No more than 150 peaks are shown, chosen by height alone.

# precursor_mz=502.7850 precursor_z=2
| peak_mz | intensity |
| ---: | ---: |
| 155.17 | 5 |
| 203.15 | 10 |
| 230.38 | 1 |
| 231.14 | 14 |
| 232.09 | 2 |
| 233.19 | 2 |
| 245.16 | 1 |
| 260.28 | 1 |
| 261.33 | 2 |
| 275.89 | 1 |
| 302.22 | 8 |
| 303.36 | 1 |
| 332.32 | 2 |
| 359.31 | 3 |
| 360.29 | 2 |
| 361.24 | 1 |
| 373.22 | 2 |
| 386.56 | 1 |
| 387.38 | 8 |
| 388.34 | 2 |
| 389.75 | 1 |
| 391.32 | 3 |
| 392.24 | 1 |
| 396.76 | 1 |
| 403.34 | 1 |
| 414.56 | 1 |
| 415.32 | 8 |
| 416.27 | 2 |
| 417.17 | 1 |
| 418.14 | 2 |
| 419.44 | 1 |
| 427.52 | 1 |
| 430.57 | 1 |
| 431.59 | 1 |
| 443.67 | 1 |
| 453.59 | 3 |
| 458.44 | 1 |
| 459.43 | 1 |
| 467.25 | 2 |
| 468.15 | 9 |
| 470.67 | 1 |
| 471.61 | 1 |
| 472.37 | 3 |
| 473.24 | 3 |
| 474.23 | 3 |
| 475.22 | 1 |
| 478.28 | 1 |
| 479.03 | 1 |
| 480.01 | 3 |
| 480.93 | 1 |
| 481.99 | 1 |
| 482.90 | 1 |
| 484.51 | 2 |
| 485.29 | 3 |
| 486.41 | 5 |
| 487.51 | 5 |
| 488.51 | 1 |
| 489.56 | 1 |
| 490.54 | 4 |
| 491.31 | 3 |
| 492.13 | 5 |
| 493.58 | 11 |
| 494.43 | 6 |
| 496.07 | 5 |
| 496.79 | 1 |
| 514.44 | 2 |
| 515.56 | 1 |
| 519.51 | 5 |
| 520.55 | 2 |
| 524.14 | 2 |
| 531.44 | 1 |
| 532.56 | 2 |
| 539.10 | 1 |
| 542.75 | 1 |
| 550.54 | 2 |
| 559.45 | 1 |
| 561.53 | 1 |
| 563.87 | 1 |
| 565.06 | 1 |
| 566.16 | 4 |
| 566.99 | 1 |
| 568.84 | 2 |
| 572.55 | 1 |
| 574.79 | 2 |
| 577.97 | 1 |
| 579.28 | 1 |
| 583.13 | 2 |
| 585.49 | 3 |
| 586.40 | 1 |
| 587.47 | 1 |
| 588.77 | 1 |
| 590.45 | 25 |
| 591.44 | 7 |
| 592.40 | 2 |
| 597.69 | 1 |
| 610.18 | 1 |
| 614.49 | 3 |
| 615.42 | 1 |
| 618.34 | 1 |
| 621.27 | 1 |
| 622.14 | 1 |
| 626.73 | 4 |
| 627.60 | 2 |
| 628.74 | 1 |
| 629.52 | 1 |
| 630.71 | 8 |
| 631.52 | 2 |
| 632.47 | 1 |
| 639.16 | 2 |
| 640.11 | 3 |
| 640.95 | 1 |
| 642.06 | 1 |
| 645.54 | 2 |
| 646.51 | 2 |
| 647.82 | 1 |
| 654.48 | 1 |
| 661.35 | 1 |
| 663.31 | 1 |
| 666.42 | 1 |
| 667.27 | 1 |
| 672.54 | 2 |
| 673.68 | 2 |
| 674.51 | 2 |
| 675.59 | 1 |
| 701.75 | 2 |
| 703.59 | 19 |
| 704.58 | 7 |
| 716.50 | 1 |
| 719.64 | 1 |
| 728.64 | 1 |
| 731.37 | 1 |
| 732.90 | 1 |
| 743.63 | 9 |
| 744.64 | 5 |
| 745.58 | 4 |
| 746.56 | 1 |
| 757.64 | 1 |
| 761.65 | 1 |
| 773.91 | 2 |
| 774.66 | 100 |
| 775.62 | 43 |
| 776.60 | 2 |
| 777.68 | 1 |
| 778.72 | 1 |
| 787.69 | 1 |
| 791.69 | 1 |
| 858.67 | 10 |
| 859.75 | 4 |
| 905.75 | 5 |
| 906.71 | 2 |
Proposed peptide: VMAIAQMLK
How sure: confident
Modifications: none | Formula: C44H81N11O11S2 | Share of listed intensity explained: 56% | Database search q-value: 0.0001 | From protein: dihydropyrimidine dehydrogenase (NADP(+)) (SELMODRAFT_80950, D8QYS2) | Residues: 281-289 | Organism: Selaginella moellendorffii | Order not shown by the fragments: M7-L8
Identified fragments: 391.32 = y3 | 519.51 = y4 | 590.45 = y5 | 703.59 = y6 | 774.66 = y7 | 905.75 = y8 | 231.14 = b2 | 302.22 = b3 | 415.32 = b4 | 486.41 = b5 | 614.49 = b6 | 858.67 = b8 | 203.15 = a2 | 493.58 = prec-18^2 | 392.24 = y3 iso1 | 416.27 = b4 iso1 | 520.55 = y4 iso1 | 591.44 = y5 iso1 | 615.42 = b6 iso1 | 704.58 = y6 iso1 | 775.62 = y7 iso1 | 859.75 = b8 iso1 | 906.71 = y8 iso1

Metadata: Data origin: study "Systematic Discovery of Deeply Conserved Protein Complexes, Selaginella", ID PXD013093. The sample under study is from Selaginella moellendorffii. Sample details: run type: fraction series; material: green tissue; extract: native protein extract, size exclusion chromatography; fraction: SEC fraction 26. Proteolytic enzyme: trypsin. Mass spectrometer used: Orbitrap Fusion Lumos. Fragments were measured at unit resolution, so match them within 0.5 m/z.